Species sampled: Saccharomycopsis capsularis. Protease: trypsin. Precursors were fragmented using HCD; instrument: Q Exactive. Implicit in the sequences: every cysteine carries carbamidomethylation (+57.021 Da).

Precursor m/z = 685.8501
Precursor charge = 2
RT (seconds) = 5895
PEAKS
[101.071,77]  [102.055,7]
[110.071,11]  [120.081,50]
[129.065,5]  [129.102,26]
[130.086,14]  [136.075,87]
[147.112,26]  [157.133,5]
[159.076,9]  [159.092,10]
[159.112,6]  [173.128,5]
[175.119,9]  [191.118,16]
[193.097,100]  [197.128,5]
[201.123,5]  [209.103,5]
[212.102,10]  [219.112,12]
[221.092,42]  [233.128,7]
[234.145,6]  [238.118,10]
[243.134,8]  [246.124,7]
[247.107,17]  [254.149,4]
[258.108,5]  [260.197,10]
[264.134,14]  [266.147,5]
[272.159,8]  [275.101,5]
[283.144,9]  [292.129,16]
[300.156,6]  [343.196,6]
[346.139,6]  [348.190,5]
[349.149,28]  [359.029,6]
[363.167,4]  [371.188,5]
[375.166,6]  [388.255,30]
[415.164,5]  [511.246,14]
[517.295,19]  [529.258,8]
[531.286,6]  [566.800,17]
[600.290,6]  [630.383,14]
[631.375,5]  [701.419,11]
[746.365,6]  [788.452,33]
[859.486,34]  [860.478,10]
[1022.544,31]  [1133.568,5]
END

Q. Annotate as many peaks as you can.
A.
y1 +K 147.112
y2 +L 260.197
y4 +GA 388.255
y5 +E 517.295
y6 +L 630.383
y7 +A 701.419
y8 +S 788.452
y9 +A 859.486
y10 +Y 1022.544
b2 +GY 221.092
b3 +Q 349.149
y1-H2O 129.102
y1-NH3 130.086
y11-NH3 1133.568
y11-H2O 2+ 566.800
a2 193.097
int(GA) 129.065
int(AS) 159.076
int(LE) 243.134
int(SAL-H2O) 254.149
int(EGA) 258.108
int(YQ-CO) 264.134
int(SAL) 272.159
int(YQ) 292.129
int(LEG) 300.156
int(ASAL) 343.196
int(QYA) 363.167
imm. Q 101.071
imm. E 102.055
imm. Y 136.075

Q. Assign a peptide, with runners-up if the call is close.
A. GYQYASALEGALK 99%

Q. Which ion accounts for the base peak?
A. The peak at m/z 193.097 belongs to a2, i.e. the first 2 residues (GY), charge 1+, minus CO.

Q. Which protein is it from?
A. glutamine--fructose-6-phosphate transaminase (isomerizing) (DASC09_026500, A0AAV5QLC1, Saccharomycopsis crataegensis), residues 563 to 575.

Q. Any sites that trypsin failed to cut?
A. None.